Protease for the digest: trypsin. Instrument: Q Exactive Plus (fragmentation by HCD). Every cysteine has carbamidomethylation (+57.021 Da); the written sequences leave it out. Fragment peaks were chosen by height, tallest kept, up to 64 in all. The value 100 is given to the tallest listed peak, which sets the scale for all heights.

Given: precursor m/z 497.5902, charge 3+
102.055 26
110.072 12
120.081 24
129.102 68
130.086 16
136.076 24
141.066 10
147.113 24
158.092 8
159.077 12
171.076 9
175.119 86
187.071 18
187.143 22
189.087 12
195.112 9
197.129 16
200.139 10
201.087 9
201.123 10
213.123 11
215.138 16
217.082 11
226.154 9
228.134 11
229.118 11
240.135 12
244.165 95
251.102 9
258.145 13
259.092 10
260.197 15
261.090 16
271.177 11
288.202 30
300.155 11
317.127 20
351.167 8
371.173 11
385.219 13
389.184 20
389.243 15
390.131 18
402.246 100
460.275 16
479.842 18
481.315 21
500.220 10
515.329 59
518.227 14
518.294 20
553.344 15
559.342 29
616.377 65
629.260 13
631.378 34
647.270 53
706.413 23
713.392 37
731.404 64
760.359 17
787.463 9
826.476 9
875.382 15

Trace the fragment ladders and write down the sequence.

The precursor appears at m/z 497.5902 with charge 3+; its neutral mass is 1489.749 Da.

In the y series, reading runs from the C-terminus and begins at water plus a proton (19.018):
y1 175.119: +156.101 = R
y2 288.202: +113.083 = L/I
y3 402.246: +114.044 = N
y4 515.329: +113.083 = L/I
y5 616.377: +101.048 = T
y6 731.404: +115.027 = D
Step from the last y ion to MH+: 759.35 = an unresolved gap

The b ions, taken from the N-terminus, build up from a proton (1.007):
b2 258.145: +257.138 = possibly E + K, or R + T (order not shown)
b3 389.184: +131.039 = M
b4 518.227: +129.043 = E
b5 647.270: +129.043 = E
b6 760.359: +113.089 = L/I
b7 875.382: +115.023 = D

Together the steps give <257.138>MEELDTLNLR, with each open stretch written as its mass. Any L could be I.

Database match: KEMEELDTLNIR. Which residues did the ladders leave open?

KE weighs 257.138, for the gap of 257.138.
The whole peptide comes to 1489.745 Da, against 1489.749 measured.

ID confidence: almost certain, 99%
Annotation: y1 = 175.119 | y2 = 288.202 | y3 = 402.246 | y4 = 515.329 | y5 = 616.377 | y6 = 731.404 | b2 = 258.145 | b3 = 389.184 | b4 = 518.227 | b5 = 647.270 | b6 = 760.359 | b7 = 875.382 | y1-NH3 = 158.092 | y2-NH3 = 271.177 | y3-NH3 = 385.219 | y6-H2O = 713.392 | y7-H2O = 826.476 | b2-H2O = 240.135 | b3-H2O = 371.173 | b4-H2O = 500.220 | b4-NH3^2 = 251.102 | b5-H2O = 629.260 | internal-TL-CO = 187.143 | internal-DT-CO = 189.087 | internal-TL-H2O = 197.129 | internal-LN-CO = 200.139 | internal-LD-CO = 201.123 | internal-TL = 215.138 | internal-DT = 217.082 | internal-LN = 228.134 | internal-LD = 229.118 | internal-EE = 259.092 | internal-EM = 261.090 | internal-EME = 390.131 | imm E = 102.055